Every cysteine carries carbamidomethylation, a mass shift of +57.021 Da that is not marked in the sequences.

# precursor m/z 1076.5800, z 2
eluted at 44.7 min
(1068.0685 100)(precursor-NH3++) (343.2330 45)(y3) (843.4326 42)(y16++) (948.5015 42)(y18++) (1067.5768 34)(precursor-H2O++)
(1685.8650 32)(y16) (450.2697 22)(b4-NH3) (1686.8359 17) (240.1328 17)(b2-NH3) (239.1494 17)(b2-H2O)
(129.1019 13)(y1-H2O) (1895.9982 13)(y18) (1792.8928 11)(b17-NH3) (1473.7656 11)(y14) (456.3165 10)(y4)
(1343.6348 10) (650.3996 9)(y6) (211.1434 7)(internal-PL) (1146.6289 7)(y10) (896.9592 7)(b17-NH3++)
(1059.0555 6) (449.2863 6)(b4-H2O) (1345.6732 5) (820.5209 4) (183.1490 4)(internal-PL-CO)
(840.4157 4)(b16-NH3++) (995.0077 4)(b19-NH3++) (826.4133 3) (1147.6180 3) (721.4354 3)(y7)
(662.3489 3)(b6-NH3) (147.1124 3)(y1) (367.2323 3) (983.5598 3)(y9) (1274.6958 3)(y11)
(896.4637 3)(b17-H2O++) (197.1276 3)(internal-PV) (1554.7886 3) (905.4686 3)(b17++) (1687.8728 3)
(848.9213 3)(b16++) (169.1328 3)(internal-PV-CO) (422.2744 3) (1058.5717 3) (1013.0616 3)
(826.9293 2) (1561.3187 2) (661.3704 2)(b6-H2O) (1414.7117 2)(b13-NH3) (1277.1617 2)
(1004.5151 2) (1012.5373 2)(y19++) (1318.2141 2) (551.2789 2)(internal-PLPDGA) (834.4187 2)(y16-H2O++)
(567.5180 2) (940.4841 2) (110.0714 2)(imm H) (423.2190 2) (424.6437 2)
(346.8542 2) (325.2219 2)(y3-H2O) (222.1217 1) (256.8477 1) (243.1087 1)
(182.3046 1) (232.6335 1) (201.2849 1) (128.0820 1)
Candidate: QKPLPDGAAQYYVAGHLPVK
Est. probability: 0.99
Modified residues: none; Calculated monoisotopic mass: 2151.1477 Da; Precursor mass error: -1.0 ppm; Matched intensity: 84%; Bonds covered: 12 of 19; Organism: Homo sapiens

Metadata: The sample comes from Homo sapiens. The proteins were cleaved with trypsin. Fragmentation by HCD.